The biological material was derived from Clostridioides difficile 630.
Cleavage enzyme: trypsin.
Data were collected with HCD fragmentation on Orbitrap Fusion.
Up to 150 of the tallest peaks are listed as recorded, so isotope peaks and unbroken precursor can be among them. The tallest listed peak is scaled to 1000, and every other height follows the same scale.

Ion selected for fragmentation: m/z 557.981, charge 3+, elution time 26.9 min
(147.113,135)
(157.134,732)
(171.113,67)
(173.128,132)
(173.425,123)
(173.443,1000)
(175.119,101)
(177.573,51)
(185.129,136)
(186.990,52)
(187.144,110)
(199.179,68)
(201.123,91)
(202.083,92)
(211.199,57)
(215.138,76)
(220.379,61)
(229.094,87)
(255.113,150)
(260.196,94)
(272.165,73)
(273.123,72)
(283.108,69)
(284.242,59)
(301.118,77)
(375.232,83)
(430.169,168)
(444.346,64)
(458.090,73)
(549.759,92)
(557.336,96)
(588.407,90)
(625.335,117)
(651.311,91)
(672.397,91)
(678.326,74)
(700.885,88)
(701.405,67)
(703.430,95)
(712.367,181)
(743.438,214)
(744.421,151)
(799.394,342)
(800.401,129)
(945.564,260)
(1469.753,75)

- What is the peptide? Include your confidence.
    ALSNNNIELDKSLIK	very strong

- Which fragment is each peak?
  157.134 [a(2)] | 945.564 [y(8)] | 430.169 [internal SNNN] | 185.129 [b(2)] | 147.113 [y(1)] | 187.144 [y(3)^2+] | 703.430 [y(6)] | 260.196 [y(2)] | 588.407 [y(5)] | 700.885 [y(12)^2+] | 272.165 [b(3)]

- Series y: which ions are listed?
  y1, y2, y3, y5, y6, y8 and y12.

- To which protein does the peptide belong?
  Transcriptional regulator, LacI family (ccpA, Q18AR8), residues 205 to 219.